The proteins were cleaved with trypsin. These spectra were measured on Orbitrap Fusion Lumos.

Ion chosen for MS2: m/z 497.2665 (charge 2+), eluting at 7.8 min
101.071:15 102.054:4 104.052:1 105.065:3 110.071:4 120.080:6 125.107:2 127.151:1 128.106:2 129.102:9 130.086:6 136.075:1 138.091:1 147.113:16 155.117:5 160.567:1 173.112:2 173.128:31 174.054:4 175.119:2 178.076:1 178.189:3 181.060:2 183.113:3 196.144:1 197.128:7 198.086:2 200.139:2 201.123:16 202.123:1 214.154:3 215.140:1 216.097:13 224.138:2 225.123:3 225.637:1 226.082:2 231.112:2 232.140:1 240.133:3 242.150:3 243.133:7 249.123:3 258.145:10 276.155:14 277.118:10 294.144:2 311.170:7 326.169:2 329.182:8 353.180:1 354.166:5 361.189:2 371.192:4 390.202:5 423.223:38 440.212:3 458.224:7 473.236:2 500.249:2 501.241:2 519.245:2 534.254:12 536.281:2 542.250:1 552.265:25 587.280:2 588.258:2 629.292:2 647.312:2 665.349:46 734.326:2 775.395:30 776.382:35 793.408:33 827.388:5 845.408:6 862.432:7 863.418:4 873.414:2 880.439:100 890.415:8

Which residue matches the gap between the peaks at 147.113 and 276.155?
The observed gap, 129.042, agrees with the residue mass of glutamate (E), 129.043.

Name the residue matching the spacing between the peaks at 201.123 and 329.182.
A residue mass of 128.059, that of glutamine (Q), matches the observed gap of 128.059.

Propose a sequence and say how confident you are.
LSQLEFEK [99%]

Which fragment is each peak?
101.071 immonium Q; 102.054 immonium E; 120.080 immonium F; 129.102 y1-H2O; 130.086 y1-NH3; 147.113 y1; 173.128 a2; 183.113 b2-H2O; 198.086 int. SQ-H2O; 201.123 b2; 214.154 int. QL-CO; 215.140 int. LE-CO; 216.097 int. SQ; 225.123 int. LE-H2O; 242.150 int. QL; 243.133 int. LE; 249.123 int. EF-CO; 258.145 y2-H2O; 276.155 y2; 277.118 int. EF; 311.170 b3-H2O; 329.182 b3; 353.180 int. QLE-H2O; 371.192 int. QLE; 390.202 int. LEF; 423.223 y3; 458.224 int. SQLE; 519.245 int. LEFE; 534.254 y4-H2O; 552.265 y4; 665.349 y5; 775.395 y6-H2O; 776.382 y6-NH3; 793.408 y6; 862.432 y7-H2O; 863.418 y7-NH3; 880.439 y7

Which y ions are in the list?
y1, y2, y3, y4, y5, y6 and y7.

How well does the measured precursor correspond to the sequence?
A theoretical m/z of 497.2662 puts the error at +0.6 ppm.

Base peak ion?
The identity of the m/z 880.439 peak is y7: the last 7 residues (SQLEFEK), charge 1+.